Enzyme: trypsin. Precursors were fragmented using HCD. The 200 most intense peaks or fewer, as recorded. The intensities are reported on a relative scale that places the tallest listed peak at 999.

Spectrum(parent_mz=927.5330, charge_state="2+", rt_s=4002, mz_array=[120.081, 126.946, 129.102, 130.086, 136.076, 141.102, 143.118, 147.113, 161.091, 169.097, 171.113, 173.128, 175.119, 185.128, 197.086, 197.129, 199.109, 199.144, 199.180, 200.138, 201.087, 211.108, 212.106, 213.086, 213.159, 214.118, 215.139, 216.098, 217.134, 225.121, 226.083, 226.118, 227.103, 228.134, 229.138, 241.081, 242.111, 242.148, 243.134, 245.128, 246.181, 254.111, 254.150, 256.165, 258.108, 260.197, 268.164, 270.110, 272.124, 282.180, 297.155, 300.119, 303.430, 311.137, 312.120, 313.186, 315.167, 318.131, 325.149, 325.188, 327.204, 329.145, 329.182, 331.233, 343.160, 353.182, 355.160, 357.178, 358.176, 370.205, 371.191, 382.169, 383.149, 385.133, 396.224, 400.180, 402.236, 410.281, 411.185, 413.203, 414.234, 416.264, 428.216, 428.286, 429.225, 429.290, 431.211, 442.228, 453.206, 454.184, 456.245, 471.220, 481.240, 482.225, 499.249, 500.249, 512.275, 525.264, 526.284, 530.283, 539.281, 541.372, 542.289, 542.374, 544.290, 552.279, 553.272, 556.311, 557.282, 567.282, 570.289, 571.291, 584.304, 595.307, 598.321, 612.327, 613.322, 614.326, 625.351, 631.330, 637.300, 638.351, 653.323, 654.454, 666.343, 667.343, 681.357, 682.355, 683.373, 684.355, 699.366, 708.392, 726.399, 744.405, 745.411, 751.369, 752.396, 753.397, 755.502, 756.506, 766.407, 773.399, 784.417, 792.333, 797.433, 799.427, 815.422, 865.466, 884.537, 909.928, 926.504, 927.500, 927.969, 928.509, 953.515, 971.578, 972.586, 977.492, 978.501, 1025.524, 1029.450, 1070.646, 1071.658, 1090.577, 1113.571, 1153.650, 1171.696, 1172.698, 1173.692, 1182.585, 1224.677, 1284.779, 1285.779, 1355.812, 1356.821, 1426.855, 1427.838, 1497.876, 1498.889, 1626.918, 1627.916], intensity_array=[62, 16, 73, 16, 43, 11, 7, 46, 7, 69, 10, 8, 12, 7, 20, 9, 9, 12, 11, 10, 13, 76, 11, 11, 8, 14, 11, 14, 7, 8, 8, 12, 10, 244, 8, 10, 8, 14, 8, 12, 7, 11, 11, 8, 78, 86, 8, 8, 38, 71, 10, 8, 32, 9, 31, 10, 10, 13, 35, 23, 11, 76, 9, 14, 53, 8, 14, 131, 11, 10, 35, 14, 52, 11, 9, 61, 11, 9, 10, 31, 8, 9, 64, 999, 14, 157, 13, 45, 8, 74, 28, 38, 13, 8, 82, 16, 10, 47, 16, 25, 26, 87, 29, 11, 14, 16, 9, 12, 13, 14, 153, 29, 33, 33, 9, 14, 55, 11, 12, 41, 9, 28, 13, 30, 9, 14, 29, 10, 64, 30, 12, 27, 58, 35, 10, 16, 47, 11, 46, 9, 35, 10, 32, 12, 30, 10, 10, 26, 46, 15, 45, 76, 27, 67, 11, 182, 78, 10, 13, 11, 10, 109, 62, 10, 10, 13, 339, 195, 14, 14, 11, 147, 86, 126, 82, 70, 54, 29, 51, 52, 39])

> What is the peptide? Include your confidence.
VQEAAAITVTN[+0.9840]TLIPALK (very high)

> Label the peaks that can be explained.
y1-H2O+ 129.102, y1-NH3+ 130.086, PA-CO internal 141.102, y1+ 147.113, PA internal 169.097, AI internal 185.128, IT-H2O internal 197.129, a2+ 200.138, EA internal 201.087, b2-NH3+ 211.108, AAA internal 214.118, IT internal 215.139, b2+ 228.134, b2+ isotope 229.138, AAI internal 256.165, QE internal 258.108, y2+ 260.197, EAA internal 272.124, IPA internal 282.180, TN[+0.9840]T-H2O internal 300.119, QEA-H2O internal 311.137, TN[+0.9840]T internal 318.131, AAAI internal 327.204, QEA internal 329.145, a3+ 329.182, y3+ 331.233, EAAA internal 343.160, b3+ 357.178, QEAA internal 400.180, b4-NH3+ 411.185, b4+ 428.216, y4+ 428.286, y4+ isotope 429.290, TN[+0.9840]TL internal 431.211, b5-H2O+ 481.240, b5-NH3+ 482.225, b5+ 499.249, b5+ isotope 500.249, y5+ 541.372, a6+ 542.289, y5+ isotope 542.374, b6-H2O+ 552.279, b6+ 570.289, b6+ isotope 571.291, y6+ 654.454, b7-NH3+ 666.343, b7+ 683.373, y7+ 755.502, y7+ isotope 756.506, b8-H2O+ 766.407, b8+ 784.417, y9+ 971.578, y9+ isotope 972.586, y10+ 1070.646, y10+ isotope 1071.658, y11+ 1171.696, y11+ isotope 1172.698, y11+ 2nd isotope 1173.692, y12+ 1284.779, y12+ isotope 1285.779, y13+ 1355.812, y13+ isotope 1356.821, y14+ 1426.855, y15+ 1497.876, y15+ isotope 1498.889, y16+ 1626.918, y16+ isotope 1627.916

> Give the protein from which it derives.
Uncharacterized protein (AWC38_SpisGene9424, A0A2B4SBH5), residues 207 to 224.

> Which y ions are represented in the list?
y1, y2, y3, y4, y5, y6, y7, y9, y10, y11, y12, y13, y14, y15 and y16.

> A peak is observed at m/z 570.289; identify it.
m/z 570.289: b6+, the first 6 residues (VQEAAA), charge 1+.